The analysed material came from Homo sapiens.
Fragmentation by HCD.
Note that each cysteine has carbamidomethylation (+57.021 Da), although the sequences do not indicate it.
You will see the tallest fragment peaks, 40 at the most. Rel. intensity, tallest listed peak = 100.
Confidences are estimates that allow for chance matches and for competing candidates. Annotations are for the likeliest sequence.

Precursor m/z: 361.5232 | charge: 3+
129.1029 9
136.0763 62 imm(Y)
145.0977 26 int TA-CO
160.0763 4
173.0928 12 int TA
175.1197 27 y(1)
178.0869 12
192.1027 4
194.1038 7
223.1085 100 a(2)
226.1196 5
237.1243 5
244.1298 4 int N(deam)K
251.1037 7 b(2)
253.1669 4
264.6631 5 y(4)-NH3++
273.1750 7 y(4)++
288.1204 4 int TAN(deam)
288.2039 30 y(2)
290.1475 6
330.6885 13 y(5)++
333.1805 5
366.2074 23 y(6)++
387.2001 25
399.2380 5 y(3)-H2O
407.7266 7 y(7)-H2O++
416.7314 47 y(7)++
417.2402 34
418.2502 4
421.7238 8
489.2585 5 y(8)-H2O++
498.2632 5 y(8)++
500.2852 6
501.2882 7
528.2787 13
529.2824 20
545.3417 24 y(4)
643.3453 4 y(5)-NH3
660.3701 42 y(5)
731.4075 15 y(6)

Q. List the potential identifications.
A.
  SYTAN(deam)KEIR (almost certain)

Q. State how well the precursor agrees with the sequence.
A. Compared with the calculated m/z (361.5207), the error amounts to +6.8 ppm.